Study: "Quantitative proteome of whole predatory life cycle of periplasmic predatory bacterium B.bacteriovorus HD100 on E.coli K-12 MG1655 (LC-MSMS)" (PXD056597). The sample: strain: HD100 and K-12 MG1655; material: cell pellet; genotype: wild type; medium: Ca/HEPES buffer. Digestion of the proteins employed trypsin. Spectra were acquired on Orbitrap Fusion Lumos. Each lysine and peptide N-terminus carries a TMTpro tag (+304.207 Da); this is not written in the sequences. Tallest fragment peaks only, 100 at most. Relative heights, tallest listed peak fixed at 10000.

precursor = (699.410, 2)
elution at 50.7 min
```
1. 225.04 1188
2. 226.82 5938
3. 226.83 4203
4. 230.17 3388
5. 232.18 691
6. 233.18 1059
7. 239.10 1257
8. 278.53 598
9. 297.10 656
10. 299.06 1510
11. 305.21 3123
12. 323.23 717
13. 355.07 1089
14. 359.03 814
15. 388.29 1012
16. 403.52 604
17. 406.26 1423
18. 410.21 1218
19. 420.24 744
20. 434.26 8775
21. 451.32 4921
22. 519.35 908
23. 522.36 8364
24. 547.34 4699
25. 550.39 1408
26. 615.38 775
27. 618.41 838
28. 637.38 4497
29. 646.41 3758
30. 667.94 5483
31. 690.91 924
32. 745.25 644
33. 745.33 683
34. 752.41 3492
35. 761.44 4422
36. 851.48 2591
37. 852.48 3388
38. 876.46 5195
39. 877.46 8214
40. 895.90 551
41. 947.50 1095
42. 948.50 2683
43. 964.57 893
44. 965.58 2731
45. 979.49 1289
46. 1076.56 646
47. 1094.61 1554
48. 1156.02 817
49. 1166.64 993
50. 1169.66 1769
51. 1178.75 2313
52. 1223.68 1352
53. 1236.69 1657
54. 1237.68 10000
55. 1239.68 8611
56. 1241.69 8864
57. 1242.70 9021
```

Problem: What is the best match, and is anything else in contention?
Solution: EIVDDAK
Estimated probability: 99%

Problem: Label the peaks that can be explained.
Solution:
* 451.32 = y1 +K
* 522.36 = y2 +A
* 637.38 = y3 +D
* 752.41 = y4 +D
* 851.48 = y5 +V
* 964.57 = y6 +I
* 434.26 = b1 +E
* 547.34 = b2 +I
* 646.41 = b3 +V
* 761.44 = b4 +D
* 876.46 = b5 +D
* 947.50 = b6 +A
* 406.26 = a1
* 519.35 = a2
* 618.41 = a3
* 305.21 = cleaved tag

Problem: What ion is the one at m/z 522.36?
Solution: The annotation at m/z 522.36 is y2, which stands for the last 2 residues (AK), charge 1+.